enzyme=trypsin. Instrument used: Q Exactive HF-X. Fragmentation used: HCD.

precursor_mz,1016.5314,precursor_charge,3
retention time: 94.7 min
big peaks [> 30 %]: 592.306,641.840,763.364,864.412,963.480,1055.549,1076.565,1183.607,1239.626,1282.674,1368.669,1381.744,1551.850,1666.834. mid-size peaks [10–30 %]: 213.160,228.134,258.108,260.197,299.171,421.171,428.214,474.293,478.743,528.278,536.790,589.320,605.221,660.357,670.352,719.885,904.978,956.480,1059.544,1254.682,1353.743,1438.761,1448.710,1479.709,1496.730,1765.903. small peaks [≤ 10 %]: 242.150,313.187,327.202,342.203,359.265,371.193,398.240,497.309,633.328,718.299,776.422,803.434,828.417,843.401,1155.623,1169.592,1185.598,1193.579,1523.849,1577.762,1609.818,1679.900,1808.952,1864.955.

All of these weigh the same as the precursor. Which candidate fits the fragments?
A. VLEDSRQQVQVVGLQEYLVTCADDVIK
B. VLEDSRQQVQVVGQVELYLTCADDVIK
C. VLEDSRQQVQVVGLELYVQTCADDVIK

A, peptide VLEDSRQQVQVVGLQEYLVTCADDVIK.

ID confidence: 0.99
Fragment annotation: y8 at 864.41, y9 at 963.48, b10++ at 592.31, b12 at 1381.74, y11 at 1239.63, y10 at 1076.57, b9 at 1055.55, b11 at 1282.67, b10 at 1183.61, y12 at 1368.67, b11++ at 641.84, y7 at 763.36, y15 at 1666.83, b14 at 1551.85, b8 at 956.48, y13 at 1496.73, b13 at 1438.76, int(QE) at 258.11, b2 at 213.16, b13++ at 719.89, b9++ at 528.28, y10-NH3 at 1059.54, b16++ at 904.98, a11 at 1254.68, y4 at 474.29, int(GLQE) at 428.21, int(QV) at 228.13, y6 at 660.36, y13-NH3 at 1479.71, a12 at 1353.74, int(GLQ) at 299.17, y2 at 260.20, b8++ at 478.74, y5 at 589.32, y16 at 1765.90, int(QEY) at 421.17, b11-NH3++ at 633.33, b7 at 828.42, b21-H2O++ at 1185.60, int(VQV) at 327.20, int(VGLQ) at 398.24, int(LQ) at 242.15, y3 at 359.27, b14++ at 776.42, a14 at 1523.85, y14 at 1609.82, b15 at 1679.90, b16 at 1808.95, int(LQE) at 371.19, b3 at 342.20, y17 at 1864.96